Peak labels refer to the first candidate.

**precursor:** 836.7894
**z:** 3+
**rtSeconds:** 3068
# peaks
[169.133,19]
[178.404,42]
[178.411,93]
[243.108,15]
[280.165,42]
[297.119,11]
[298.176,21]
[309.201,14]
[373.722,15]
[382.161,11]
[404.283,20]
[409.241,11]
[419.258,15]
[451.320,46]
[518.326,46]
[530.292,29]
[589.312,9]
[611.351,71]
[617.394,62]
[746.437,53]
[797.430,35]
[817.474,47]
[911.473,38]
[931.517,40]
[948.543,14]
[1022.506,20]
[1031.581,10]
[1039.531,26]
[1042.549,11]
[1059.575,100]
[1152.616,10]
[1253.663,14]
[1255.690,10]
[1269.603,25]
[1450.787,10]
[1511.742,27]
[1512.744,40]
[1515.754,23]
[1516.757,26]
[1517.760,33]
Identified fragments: {"int NQ": 243.108, "int PVT-H2O": 280.165, "int PVT": 298.176, "b1": 419.258, "y1": 451.320, "b2": 518.326, "y2": 611.351, "b3": 617.394, "b4": 746.437, "y3": 797.430, "b5": 817.474, "y4": 911.473, "b6": 931.517, "y5-NH3": 1022.506, "a7": 1031.581, "y5": 1039.531, "b7-NH3": 1042.549, "b7": 1059.575, "y6": 1152.616, "y7": 1253.663, "b9": 1255.690}
Proposed sequence: [TMTpro]-NVVEANQPVTIQNWC[Carbamidomethyl]K[TMTpro] 99%
Modified residues: a TMTpro tag on the N-terminus, carbamidomethylation on C15 and a TMTpro tag on K16 | Molecular formula: C98[13C]14H180N26[15N]4O32S | Calculated mass: 2507.3452 Da | Precursor error: +0.5 ppm | Bond coverage: 14 of 15 | Neutral mass: 2507.346 Da | Cleavage: one end was not made by the enzyme

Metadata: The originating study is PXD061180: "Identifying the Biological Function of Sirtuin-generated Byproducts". The material is from Homo sapiens. Conditions of this sample: strain: HCT116; material: cell lysate; extract: soluble fraction after 48-58 °C heat gradient; multiplexed treatments: water control, O-acetyl-ADP-ribose, ADP-ribose, nicotinamide, NAD, AMP (1 mM each). Proteolytic enzyme: trypsin. Data were collected with HCD fragmentation on Orbitrap Fusion Lumos.